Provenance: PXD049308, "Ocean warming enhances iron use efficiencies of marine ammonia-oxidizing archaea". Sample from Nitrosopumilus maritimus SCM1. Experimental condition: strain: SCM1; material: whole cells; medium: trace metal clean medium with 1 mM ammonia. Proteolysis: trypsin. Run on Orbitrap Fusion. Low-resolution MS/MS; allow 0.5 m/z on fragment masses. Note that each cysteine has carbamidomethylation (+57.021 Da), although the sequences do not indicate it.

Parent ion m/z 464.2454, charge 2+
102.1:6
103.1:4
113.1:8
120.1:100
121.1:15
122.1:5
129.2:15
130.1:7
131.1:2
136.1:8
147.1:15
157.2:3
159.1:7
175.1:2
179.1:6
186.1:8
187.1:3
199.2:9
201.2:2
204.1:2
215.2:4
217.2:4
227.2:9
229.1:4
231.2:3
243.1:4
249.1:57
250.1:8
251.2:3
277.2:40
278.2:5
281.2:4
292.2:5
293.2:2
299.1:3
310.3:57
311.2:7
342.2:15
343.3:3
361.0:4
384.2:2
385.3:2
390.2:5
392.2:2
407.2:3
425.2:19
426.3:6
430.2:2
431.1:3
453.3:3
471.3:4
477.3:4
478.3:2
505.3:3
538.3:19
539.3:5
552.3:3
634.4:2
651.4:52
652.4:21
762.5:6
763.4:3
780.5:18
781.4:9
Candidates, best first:
1. FELLDYK: 99%
Modified residues: none; Elemental formula: C45H66N8O13; Calculated monoisotopic mass: 926.4749 Da; Matched intensity: 54%; Backbone bonds with an ion: 6 of 6; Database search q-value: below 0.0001; Protein: Peptidase (Nmar_0467, A9A177); Taxon: Nitrosopumilus maritimus; Neutral mass: 926.476 Da
Peak annotations: 147.1 y1, 310.3 y2, 425.2 y3, 538.3 y4, 651.4 y5, 780.5 y6, 277.2 b2, 390.2 b3, 781.4 b6, 129.2 y1-H2O, 292.2 y2-H2O, 407.2 y3-H2O, 634.4 y5-NH3, 762.5 y6-H2O, 249.1 a2, 136.1 imm Y, 426.3 y3 13C, 539.3 y4 13C, 652.4 y5 13C